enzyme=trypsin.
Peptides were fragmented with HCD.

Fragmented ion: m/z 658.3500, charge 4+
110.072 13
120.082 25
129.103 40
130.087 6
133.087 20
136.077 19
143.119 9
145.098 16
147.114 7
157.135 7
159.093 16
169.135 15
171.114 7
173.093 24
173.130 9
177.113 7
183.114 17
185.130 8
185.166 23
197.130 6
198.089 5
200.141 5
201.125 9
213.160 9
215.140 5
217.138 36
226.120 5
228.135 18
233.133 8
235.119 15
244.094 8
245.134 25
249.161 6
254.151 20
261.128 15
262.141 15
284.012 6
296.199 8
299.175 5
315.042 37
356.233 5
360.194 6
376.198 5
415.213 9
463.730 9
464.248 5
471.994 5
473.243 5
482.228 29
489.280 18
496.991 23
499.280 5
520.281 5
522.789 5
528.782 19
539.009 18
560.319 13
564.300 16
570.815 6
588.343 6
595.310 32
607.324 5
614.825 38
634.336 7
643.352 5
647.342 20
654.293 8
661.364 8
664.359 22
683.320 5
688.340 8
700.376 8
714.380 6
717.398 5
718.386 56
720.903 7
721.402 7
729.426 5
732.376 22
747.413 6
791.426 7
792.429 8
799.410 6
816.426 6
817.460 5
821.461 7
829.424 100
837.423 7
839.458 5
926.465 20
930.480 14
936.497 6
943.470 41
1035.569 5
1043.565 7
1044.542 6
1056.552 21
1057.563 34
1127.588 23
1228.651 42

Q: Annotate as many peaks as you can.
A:
147.11,y1 +K
262.14,y2 +D
482.23,y4 +GY
595.31,y5 +I
732.38,y6 +H
829.42,y7 +P
415.21,y7²⁺
943.47,y8 +N
1056.55,y9 +L
528.78,y9²⁺
1127.59,y10 +A
564.30,y10²⁺
1228.65,y11 +T
614.83,y11²⁺
664.36,y12²⁺ +V
720.90,y13²⁺ +L
228.14,b2 +IN
356.23,b3 +K
930.48,b8
1043.57,b9 +L
129.10,y1-H2O
130.09,y1-NH3
463.73,y8-NH3²⁺
200.14,a2
299.18,internal ALN
683.32,internal PHIGYD
110.07,imm(H)
136.08,imm(Y)
721.40,y13²⁺ iso1

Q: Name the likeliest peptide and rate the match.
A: INKLMNESLM[+15.9949]LVTALNPHIGYDK
Est. probability: 98%
Competing matches: none close

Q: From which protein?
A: Fumarate hydratase, mitochondrial (FH, P07954), residues 445 to 467.

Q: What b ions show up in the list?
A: b2, b3, b8 and b9.

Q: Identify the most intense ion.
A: The ion observed at m/z 829.424 is y7. It represents the last 7 residues (PHIGYDK), charge 1+.

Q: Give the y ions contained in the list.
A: y1, y2, y4, y5, y6, y7, y8, y9, y10, y11, y12 and y13.